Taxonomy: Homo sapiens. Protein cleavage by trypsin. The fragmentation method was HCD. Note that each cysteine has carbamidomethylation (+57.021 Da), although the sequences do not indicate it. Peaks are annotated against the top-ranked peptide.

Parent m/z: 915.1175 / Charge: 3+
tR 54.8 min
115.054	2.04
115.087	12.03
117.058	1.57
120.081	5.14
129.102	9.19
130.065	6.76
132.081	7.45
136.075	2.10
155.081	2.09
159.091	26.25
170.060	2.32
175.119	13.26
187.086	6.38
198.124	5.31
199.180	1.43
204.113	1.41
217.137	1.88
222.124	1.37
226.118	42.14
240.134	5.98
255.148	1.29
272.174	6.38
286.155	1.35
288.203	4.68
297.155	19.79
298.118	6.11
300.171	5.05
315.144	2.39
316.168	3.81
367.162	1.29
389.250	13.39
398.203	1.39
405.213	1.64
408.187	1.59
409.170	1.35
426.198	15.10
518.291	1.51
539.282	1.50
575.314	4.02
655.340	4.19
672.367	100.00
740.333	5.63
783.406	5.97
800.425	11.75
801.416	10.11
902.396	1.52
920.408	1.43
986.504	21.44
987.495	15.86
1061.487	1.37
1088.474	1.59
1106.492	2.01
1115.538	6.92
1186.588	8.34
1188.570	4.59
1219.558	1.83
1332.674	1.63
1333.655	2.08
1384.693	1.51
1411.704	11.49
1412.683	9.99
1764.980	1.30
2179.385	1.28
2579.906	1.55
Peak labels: 175.119 y1 +R, 288.203 y2 +L, 389.250 y3 +T, 518.291 y4 +E, 575.314 y5 +G, 672.367 y6 +P, 800.425 y7 +Q, 986.504 y8 +W, 1115.538 y9 +E, 1186.588 y10 +A, 1411.704 y12 +PQ, 405.213 b3 +EKF, 1219.558 b10, 655.340 y6-17, 783.406 y7-17, 240.134 b2-18, 902.396 b8-18, 1088.474 b9-18, 1412.683 b12-17, 155.081 internal-PG, 198.124 internal-PQ-28, 226.118 internal-PQ, 272.174 internal-WI-28, 286.155 internal-VW, 297.155 internal-PQA, 300.171 internal-WI, 315.144 internal-WQ, 426.198 internal-PQAE, 740.333 internal-PQAEWQ, 120.081 imm F, 159.091 imm W
Top hit: EKFGDQ[Deamidated]DVWILPQAEWQPGETLR - 99%
Modified residues: deamidation on Q6; Theoretical neutral mass: 2742.3289 Da; Precursor mass error: +0.6 ppm; Explained intensity: 75%; Bond coverage: 13 of 22; From protein: Large ribosomal subunit protein mL46 (MRPL46, Q9H2W6); Protein positions: 163-185; Species: Homo sapiens; Neutral mass: 2742.331 Da